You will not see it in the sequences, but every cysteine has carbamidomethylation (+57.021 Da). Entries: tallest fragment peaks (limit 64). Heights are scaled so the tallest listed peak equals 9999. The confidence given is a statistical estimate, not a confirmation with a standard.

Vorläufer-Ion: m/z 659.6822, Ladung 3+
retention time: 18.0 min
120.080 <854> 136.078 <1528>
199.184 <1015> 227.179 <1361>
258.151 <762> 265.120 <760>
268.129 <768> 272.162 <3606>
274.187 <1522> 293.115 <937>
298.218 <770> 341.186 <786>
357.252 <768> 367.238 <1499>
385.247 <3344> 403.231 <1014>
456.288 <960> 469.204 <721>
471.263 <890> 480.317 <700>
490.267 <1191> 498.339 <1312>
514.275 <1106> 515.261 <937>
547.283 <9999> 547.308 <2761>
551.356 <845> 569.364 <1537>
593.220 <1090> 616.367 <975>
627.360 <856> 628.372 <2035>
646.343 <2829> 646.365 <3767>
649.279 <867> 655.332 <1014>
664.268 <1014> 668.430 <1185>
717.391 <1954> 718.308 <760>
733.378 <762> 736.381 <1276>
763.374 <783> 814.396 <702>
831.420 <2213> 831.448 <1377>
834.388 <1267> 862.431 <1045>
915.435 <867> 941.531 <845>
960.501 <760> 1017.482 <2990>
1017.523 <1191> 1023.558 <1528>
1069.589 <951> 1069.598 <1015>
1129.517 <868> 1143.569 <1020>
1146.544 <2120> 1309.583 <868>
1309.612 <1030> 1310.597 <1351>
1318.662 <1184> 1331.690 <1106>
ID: SAILIAVYEGENAVGSEVR (high)
Calculated mass: 1976.0215 Da; Precursor error: +1.7 ppm; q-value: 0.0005; Observed mass: 1976.025 Da; Stretches of unproven order: S1-I3, I5-A6, G10-E11, V18-R19
Peaks accounted for:
136.078  imm(Y)
265.120  int. YE-CO
272.162  b3
274.187  y2
293.115  int. YE
357.252  a4
367.238  b4-H2O
385.247  b4
403.231  y3
480.317  b5-H2O
490.267  y4
547.283  y5
551.356  b6-H2O
569.364  b6
646.343  y6
668.430  b7
717.391  y7
814.396  y8-NH3
831.420  y8
1017.482  y10
1129.517  y11-NH3
1146.544  y11
1309.612  y12
1331.690  b13

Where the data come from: The sample material stems from Strongyloides stercoralis. The digesting enzyme was trypsin. Instrument: TripleTOF 5600.